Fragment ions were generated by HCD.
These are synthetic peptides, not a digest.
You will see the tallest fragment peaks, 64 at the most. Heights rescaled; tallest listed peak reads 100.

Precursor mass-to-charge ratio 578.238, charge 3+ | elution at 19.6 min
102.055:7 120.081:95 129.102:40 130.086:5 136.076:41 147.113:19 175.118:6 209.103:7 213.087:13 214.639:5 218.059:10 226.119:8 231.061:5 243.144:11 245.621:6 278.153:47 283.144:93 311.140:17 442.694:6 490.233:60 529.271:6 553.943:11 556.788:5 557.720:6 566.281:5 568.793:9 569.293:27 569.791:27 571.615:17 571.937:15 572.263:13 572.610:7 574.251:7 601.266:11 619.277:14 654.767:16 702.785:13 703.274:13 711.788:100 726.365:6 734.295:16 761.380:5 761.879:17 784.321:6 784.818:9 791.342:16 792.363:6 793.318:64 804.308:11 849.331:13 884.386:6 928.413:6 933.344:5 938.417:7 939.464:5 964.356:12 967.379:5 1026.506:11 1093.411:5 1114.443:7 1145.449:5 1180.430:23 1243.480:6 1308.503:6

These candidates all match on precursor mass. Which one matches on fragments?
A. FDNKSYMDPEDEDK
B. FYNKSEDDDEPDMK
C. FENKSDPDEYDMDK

The answer is FYNKSEDDDEPDMK, option B.

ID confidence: secure
Matched peaks: 102.055 is imm. E | 120.081 is imm. F | 129.102 is y1-H2O | 130.086 is y1-NH3 | 136.076 is imm. Y | 147.113 is y1 | 213.087 is internal PD | 231.061 is internal DD | 243.144 is internal NK | 245.621 is y4^2+ | 278.153 is y2 | 283.144 is a2 | 311.140 is b2 | 442.694 is b7^2+ | 490.233 is y4 | 557.720 is b9^2+ | 601.266 is y5-H2O | 619.277 is y5 | 654.767 is y11^2+ | 702.785 is y12-H2O^2+ | 703.274 is y12-NH3^2+ | 711.788 is y12^2+ | 734.295 is y6 | 784.321 is y13-H2O^2+ | 784.818 is y13-NH3^2+ | 793.318 is y13^2+ | 849.331 is y7 | 884.386 is b7 | 964.356 is y8 | 1093.411 is y9 | 1114.443 is b9 | 1180.430 is y10 | 1243.480 is b10